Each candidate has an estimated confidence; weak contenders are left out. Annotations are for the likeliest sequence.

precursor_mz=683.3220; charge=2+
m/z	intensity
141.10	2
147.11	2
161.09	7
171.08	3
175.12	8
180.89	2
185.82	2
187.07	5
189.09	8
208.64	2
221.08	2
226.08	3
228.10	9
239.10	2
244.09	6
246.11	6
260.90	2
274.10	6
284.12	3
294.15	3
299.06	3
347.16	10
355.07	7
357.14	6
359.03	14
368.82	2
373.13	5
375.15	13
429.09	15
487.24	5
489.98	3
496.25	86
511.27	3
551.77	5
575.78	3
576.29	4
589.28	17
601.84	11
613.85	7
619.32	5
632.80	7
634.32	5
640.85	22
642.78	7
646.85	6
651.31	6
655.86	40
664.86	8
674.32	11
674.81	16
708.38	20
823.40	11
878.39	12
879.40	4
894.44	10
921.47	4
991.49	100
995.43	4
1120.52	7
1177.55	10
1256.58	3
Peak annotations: y1 +R = 175.12; y6 = 708.38; y7 +D = 823.40; y8 +A = 894.44; y9 +P = 991.49; y9 2+ = 496.25; y10 +E = 1120.52; y11 +G = 1177.55; y11 2+ = 589.28; y12 2+ +S = 632.80; b2 +TS = 189.09; b3 +G = 246.11; b4 +E = 375.15; y9-H2O 2+ = 487.24; y10-H2O 2+ = 551.77; b2-H2O = 171.08; b3-H2O = 228.10; b4-H2O = 357.14; a2 = 161.09; a4 = 347.16; precursor-H2O 2+ = 674.32; precursor-NH3 2+ = 674.81; internal GE = 187.07; internal SGE = 274.10; internal GEP = 284.12
Rank 1: TSGEPADSFGNKR
Confidence: very strong
Also possible: none found
Calculated mass: 1364.6321 Da | Mass error: -1.9 ppm | Explained intensity: 63% | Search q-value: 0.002 | Observed mass: 1364.629 Da | Order not shown by the fragments: S8-K12

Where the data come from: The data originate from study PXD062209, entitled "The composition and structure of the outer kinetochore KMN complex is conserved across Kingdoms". The analysed material came from Arabidopsis thaliana. Conditions of this sample: material: cell suspension culture; extract: GSrhino affinity purification, on-bead digest. Enzyme: trypsin. Mass spectrometer used: Q Exactive.